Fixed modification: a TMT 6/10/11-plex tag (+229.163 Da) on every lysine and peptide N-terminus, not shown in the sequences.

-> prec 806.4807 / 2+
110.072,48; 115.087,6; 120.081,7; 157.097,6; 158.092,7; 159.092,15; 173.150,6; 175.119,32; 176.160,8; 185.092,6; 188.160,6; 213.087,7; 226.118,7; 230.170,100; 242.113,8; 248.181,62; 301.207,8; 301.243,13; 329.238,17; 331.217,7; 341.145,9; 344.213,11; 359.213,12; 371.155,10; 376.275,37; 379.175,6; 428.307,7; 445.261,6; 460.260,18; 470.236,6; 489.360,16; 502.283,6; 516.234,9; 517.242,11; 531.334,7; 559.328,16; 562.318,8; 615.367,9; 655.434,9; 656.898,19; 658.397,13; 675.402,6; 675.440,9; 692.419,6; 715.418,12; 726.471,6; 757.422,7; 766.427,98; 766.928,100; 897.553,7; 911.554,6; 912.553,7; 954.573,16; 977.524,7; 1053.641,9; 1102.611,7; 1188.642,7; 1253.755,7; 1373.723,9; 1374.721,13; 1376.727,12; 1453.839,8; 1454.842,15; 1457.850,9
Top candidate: ETVVGPLAGGLTLR
Confidence in the match: secure, 99%
Formula: C69[13C]4H127N18[15N]O21 | Calculated mass: 1610.9558 Da | Backbone bonds with an ion: 7 of 13 | Protein match: Alpha-protein kinase 3 (ZNF592, A0A3Q2H1S7) | Protein positions: 890-903 | Protein's organism: Equus caballus | Precursor neutral mass: 1610.947 Da | Residues the ladder does not order: P6-L7, A8-L13
Peak assignments: y(1)-NH3 at 158.092, y(1) at 175.119, tag ion at 230.170, a(1) at 331.217, y(7)^2 at 344.213, b(1) at 359.213, b(2) at 460.260, a(3) at 531.334, b(3) at 559.328, b(4) at 658.397, b(5) at 715.418, y(9) at 897.553, y(10) at 954.573, y(13) at 1253.755

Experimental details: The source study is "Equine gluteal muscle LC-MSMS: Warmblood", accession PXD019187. The biological source of the sample is Equus caballus. Recorded for this sample: strain: Warmblood; material: gluteus medius muscle; mixed groups: myofibrillar myopathy and control horses in one TMT10 set; extract: RIPA buffer protein extract, tryptic peptides. Protein cleavage by trypsin. The instrument was Q Exactive HF.